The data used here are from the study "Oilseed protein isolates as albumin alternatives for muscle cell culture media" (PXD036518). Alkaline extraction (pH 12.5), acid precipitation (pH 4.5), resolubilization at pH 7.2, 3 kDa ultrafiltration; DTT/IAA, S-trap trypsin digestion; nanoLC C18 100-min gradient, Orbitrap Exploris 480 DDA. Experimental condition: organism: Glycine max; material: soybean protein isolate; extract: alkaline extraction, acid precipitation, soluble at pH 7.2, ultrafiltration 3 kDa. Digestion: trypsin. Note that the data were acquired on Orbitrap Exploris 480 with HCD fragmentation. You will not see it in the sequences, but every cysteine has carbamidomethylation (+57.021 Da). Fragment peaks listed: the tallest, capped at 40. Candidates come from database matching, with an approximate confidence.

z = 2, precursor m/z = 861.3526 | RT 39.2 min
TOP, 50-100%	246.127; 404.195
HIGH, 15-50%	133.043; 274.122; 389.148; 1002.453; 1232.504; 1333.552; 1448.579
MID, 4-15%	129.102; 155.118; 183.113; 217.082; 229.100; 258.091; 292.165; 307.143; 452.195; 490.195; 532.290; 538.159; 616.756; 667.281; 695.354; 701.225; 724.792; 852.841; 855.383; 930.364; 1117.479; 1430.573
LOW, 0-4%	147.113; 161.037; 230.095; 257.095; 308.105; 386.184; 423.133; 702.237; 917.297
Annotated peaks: 147.113 -> y1 +K, 307.143 -> y2 +C, 404.195 -> y3 +P, 532.290 -> y4 +K, 695.354 -> y5 +Y, 855.383 -> y6 +C, 1002.453 -> y7 +F, 1117.479 -> y8 +D, 1232.504 -> y9 +N[Deamidated], 616.756 -> y9^2, 1333.552 -> y10 +T, 667.281 -> y10^2, 1448.579 -> y11 +D, 724.792 -> y11^2, 274.122 -> b2 +CL, 389.148 -> b3 +D, 490.195 -> b4 +T, 129.102 -> y1-H2O, 386.184 -> y3-H2O, 1430.573 -> y11-H2O, 702.237 -> b6-H2O, 133.043 -> a1, 246.127 -> a2, 852.841 -> p-NH3^2, 217.082 -> internal DT, 230.095 -> internal PC-CO, 258.091 -> internal PC, 292.165 -> internal YK, 308.105 -> internal FC, 423.133 -> internal DFC, 452.195 -> internal CYK, 538.159 -> internal N[Deamidated]DFC
Hits: {"CLDTN[Deamidated]DFCYKPCK": "99%"}
Molecular formula: C72H108N18O25S3
Theoretical neutral mass: 1720.6895 Da
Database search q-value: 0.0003
Neutral mass: 1720.691 Da